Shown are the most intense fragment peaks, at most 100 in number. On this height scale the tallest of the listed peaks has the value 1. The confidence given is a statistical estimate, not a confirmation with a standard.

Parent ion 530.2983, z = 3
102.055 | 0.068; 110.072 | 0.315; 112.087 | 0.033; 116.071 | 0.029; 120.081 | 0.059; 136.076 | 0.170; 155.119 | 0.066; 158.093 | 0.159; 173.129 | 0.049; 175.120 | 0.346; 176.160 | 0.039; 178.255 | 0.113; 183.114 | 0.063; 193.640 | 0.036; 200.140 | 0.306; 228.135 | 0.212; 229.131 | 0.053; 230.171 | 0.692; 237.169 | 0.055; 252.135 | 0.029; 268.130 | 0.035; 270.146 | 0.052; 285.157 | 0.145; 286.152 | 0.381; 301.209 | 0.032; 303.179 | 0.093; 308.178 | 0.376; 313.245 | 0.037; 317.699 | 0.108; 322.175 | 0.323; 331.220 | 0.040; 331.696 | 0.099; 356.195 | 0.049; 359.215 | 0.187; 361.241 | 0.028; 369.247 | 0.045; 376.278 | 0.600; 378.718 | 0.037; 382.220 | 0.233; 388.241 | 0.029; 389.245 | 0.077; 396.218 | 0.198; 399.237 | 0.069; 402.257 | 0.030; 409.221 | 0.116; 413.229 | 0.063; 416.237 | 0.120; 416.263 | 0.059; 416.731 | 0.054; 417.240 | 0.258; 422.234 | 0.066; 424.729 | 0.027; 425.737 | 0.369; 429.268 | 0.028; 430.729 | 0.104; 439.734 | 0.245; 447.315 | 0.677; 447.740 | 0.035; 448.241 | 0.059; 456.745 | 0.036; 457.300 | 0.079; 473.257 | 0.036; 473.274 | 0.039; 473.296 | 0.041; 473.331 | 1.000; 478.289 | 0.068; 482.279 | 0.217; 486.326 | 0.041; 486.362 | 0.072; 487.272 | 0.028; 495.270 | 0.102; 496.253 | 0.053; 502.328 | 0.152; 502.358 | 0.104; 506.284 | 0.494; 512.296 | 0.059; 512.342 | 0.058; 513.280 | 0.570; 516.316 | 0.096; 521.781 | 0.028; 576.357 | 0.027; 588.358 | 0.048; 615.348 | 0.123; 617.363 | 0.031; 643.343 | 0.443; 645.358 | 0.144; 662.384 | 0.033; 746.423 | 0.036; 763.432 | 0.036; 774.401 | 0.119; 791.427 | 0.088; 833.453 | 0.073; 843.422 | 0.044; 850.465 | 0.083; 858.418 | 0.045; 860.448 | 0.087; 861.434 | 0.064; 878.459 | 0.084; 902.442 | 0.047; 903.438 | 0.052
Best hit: [+229.1629]-EFHLSSADPK[+229.1629] (confident)
Mods: a TMT 6/10/11-plex tag on the N-terminus and a TMT 6/10/11-plex tag on K10; Monoisotopic mass: 1587.8663 Da; Error: +4.3 ppm; Intensity explained: 36%; Cleavages seen: 8 of 9; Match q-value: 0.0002; Protein's organism: Desulfitobacterium hafniense; Residues the ladder does not order: S6-A7
Peaks accounted for: 376.278 [y1], 473.331 [y2], 237.169 [y2²⁺], 588.358 [y3], 746.423 [y5], 833.453 [y6], 359.215 [b1], 506.284 [b2], 643.343 [b3], 322.175 [b3²⁺], 378.718 [b4²⁺], 422.234 [b5²⁺], 413.229 [b5-H2O²⁺], 456.745 [b6-H2O²⁺], 331.220 [a1], 478.289 [a2], 615.348 [a3], 102.055 [imm E], 110.072 [imm H], 120.081 [imm F], 230.171 [cleaved tag]

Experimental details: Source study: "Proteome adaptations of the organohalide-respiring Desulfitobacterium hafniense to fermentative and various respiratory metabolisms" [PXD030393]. Organism of origin: Desulfitobacterium hafniense DCB-2. Conditions of this sample: strain: DCB-2; material: cells; extract: OFF-Gel peptide fraction; fraction: 02. Protease: trypsin. The peptide ions were fragmented by HCD; the mass spectrometer was Orbitrap Fusion Lumos.